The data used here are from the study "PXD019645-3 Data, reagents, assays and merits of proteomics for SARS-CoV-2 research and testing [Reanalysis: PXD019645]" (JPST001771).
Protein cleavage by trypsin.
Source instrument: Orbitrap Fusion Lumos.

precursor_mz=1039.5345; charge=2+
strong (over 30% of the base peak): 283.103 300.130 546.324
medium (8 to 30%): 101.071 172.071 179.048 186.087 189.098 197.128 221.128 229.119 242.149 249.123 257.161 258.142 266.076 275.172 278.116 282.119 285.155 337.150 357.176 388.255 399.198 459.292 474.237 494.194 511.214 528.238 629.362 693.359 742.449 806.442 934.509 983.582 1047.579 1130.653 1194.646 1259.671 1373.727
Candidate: NGQVELNEFLQLM[Oxidation]SAIQK
Match confidence: near certain, 99%
Also possible: none close
PTMs: oxidation on M13
Calculated mass: 2077.0514 Da
Share of listed intensity explained: 78%
Cleavages seen: 13 of 17
Observed mass: 2077.054 Da
Order not shown by the fragments: N1-G2, L6-E8, Q17-K18
Annotation: immonium Q = 101.07; b2 = 172.07; int GQ = 186.09; int VE = 229.12; int LQ = 242.15; y2-H2O = 257.16; y2-NH3 = 258.14; y2 = 275.17; b3-H2O = 282.12; b3-NH3 = 283.10; int GQV = 285.16; b3 = 300.13; int QVE = 357.18; y3 = 388.26; b4 = 399.20; y4 = 459.29; b5-NH3 = 511.21; b5 = 528.24; y5 = 546.32; y6-CH4SO = 629.36; y6 = 693.36; y7-CH4SO = 742.45; y7 = 806.44; y8 = 934.51; y9-CH4SO = 983.58; y9 = 1047.58; y10-CH4SO = 1130.65; y10 = 1194.65